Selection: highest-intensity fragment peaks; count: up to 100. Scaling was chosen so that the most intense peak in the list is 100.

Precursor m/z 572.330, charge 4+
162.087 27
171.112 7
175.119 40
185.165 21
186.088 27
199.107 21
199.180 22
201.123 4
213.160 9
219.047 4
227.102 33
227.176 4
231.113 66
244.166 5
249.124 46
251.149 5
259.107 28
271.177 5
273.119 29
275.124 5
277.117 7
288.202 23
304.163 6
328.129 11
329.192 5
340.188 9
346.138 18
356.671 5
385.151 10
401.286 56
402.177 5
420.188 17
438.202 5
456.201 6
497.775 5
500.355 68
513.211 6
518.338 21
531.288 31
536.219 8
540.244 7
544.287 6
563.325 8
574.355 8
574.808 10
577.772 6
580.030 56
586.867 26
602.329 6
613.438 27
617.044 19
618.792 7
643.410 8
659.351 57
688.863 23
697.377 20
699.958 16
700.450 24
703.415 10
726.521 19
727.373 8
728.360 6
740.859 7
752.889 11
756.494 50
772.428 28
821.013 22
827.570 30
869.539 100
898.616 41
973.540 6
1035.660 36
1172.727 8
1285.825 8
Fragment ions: 175.119 [y1 +R], 288.202 [y2 +I], 401.286 [y3 +L], 500.355 [y4 +V], 613.438 [y5 +I], 726.521 [y6 +L], 827.570 [y7 +T], 898.616 [y8 +A], 1035.660 [y9 +H], 518.338 [y9 2+], 1172.727 [y10 +H], 586.867 [y10 2+], 643.410 [y11 2+ +L], 699.958 [y12 2+ +L], 756.494 [y13 2+ +L], 821.013 [y14 2+ +E], 869.539 [y15 2+ +P], 580.030 [y15 3+], 277.117 [b2 +EF], 271.177 [y2-NH3], 259.107 [b2-H2O], 346.138 [b3-H2O], 249.124 [a2], 185.165 [IV-CO internal], 186.088 [GQ internal], 199.107 [PE-CO internal], 199.180 [LL-CO internal], 213.160 [IV internal], 227.102 [PE internal], 227.176 [LL internal], 251.149 [LH internal], 273.119 [SGQ internal], 275.124 [HH internal], 340.188 [PEL internal], 420.188 [FSGQ internal], 703.415 [PELLLH internal]
Top candidate: EFSGQPELLLHHATLIVLIR 99%
PTMs: none
Chemical formula: C106H172N28O28
Theoretical neutral mass: 2285.2896 Da
Backbone bonds with an ion: 16 of 19
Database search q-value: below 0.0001
Protein's organism: Paracoccus denitrificans
Observed mass: 2285.291 Da
Residues whose order the peaks leave open: E1-F2, S3-Q5

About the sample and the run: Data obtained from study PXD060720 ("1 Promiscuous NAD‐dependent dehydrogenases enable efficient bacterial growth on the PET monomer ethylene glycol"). The sample was taken from Paracoccus denitrificans SD1. Sample conditions: material: cells. Protein cleavage by trypsin. Measured on Orbitrap Exploris 480 (HCD).